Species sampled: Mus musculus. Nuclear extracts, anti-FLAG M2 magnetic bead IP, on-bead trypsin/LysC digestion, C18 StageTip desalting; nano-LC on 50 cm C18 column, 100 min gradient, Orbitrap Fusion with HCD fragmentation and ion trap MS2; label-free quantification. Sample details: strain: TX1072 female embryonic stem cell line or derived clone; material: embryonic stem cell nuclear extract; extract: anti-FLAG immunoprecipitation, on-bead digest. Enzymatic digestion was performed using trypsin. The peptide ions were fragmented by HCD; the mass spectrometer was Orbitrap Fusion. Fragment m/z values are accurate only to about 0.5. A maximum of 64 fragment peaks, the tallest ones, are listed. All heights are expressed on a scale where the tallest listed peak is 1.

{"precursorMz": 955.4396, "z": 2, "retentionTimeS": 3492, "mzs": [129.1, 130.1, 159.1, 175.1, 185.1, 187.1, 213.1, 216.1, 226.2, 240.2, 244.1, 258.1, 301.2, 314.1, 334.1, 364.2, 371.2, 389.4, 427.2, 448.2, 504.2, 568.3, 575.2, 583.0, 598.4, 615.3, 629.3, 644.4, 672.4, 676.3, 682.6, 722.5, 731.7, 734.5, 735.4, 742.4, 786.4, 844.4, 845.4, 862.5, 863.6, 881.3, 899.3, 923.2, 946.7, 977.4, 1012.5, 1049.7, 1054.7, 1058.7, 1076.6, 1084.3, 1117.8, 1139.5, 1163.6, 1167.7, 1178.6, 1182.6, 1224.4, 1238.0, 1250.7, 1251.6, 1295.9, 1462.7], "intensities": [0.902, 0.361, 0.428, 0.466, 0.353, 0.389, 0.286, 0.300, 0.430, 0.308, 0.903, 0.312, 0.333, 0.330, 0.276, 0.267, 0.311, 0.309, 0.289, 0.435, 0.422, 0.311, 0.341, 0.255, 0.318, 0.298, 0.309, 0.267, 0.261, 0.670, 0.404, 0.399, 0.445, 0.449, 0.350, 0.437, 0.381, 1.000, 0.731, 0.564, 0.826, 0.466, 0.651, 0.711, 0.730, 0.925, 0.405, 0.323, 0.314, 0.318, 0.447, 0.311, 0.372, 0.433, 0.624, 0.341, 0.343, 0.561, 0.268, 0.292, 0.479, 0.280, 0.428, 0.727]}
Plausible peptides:
1. FGENPDSSVDSVTADLEK (0.99)
Modified residues: none; Calculated monoisotopic mass: 1908.8589 Da; Share of listed intensity explained: 30%; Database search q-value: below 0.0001; From protein: OTU domain-containing protein 6A (Otud6a, Q6IE21); Species: Mus musculus
Annotation: {"129.1": "y1-H2O", "187.1": "b2-H2O", "334.1": "b3", "389.4": "y3", "448.2": "b4", "504.2": "y4", "575.2": "y5", "676.3": "y6", "862.5": "y8", "946.7": "p-H2O(2+)", "977.4": "y9", "1076.6": "y10", "1163.6": "y11", "1250.7": "y12", "1251.6": "y12 isotope", "1462.7": "y14"}